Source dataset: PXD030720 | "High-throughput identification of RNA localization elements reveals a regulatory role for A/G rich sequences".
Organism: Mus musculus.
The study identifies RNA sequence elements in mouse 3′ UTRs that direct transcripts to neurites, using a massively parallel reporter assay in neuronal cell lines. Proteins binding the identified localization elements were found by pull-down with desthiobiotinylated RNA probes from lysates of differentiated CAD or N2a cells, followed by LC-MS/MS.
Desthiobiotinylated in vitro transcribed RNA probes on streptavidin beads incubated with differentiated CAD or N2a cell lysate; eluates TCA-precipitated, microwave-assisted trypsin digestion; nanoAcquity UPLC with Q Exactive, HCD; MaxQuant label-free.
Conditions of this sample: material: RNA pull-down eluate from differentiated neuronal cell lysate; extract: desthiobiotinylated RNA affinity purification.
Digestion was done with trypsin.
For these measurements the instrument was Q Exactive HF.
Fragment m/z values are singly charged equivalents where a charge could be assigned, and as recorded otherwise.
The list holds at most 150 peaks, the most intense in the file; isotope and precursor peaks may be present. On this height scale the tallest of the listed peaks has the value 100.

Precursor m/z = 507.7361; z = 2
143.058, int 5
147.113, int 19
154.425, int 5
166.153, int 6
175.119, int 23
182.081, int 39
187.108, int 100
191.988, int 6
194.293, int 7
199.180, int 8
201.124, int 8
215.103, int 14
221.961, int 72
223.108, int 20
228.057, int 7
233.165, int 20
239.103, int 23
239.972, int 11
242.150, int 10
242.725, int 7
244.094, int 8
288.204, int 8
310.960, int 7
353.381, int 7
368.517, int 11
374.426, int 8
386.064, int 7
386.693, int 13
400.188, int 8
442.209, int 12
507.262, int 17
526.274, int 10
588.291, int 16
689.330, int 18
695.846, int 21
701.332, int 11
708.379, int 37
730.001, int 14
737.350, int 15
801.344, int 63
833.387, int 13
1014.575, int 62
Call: RGPNYTSGY (prob. 0.98)
PTMs: none
Elemental formula: C44H63N13O15
Mass error: +1.0 ppm
Share of listed intensity explained: 22%
Bond coverage: 5 of 8
Taxon: Mus musculus
Observed mass: 1013.458 Da
Specificity: one end was not made by the enzyme
Order taken from the database: R1-G2, P3-Y5
Annotated peaks:
182.081 → y1
239.103 → y2
801.344 → y7
588.291 → b5
689.330 → b6
833.387 → b8